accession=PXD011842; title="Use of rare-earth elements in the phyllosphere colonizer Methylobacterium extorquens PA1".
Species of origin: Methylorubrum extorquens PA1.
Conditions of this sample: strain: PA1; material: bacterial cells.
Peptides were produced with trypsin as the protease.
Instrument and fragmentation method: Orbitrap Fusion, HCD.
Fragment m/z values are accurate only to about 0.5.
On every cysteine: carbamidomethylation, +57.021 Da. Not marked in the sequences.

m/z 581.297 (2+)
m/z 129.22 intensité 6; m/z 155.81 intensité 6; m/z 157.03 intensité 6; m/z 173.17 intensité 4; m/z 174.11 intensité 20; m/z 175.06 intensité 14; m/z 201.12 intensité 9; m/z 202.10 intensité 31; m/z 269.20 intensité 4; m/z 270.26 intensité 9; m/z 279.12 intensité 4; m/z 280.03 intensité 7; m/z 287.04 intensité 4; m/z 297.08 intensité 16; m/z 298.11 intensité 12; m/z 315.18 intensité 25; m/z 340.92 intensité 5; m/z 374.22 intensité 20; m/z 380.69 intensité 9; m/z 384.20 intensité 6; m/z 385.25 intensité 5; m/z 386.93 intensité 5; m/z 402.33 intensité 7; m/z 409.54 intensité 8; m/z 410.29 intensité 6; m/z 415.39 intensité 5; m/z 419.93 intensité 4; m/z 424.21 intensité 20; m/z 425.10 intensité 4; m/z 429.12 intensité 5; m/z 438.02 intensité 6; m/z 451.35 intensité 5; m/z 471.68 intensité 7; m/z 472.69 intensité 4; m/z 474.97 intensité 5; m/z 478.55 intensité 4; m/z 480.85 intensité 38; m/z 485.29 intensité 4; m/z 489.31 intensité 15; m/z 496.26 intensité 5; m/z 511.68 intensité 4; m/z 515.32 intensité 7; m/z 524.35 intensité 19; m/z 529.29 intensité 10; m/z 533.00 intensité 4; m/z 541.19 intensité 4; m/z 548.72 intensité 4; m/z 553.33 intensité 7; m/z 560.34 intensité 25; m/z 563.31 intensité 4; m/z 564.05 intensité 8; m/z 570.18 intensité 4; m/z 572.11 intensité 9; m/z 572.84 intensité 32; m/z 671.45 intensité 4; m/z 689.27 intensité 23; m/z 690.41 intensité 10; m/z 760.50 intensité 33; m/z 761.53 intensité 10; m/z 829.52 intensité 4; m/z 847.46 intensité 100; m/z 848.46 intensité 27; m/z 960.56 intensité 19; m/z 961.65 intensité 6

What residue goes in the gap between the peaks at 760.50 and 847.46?
Subtraction gives 86.96, which matches the residue mass of serine (S) (87.03).

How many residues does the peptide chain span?
Number of residues: 11.

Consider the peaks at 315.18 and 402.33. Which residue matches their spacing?
Delta = 87.15; match: serine (S) (residue mass 87.03).

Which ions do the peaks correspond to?
174.11: a2; 202.10: b2; 297.08: b3-H2O; 315.18: b3; 374.22: y3; 380.69: y7^2; 384.20: b4-H2O; 402.33: b4; 424.21: y8^2; 480.85: y9^2; 489.31: y4; 524.35: y10^2; 560.34: y5; 572.11: precursor-H2O^2; 671.45: y6-H2O; 689.27: y6; 690.41: y6 13C; 760.50: y7; 761.53: y7 13C; 829.52: y8-H2O; 847.46: y8; 848.46: y8 13C; 960.56: y9; 961.65: y9 13C

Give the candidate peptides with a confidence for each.
1. NSLSAEADAKR (near certain, 99%)

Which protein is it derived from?
ATP synthase subunit b 2 (atpF2, A9VYW8), residues 126 to 136.

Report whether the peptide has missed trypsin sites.
1 skipped, after K10.

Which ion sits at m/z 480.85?
The ion y9^2 gives the peak at m/z 480.85; it corresponds to the last 9 residues (LSAEADAKR), charge 2+.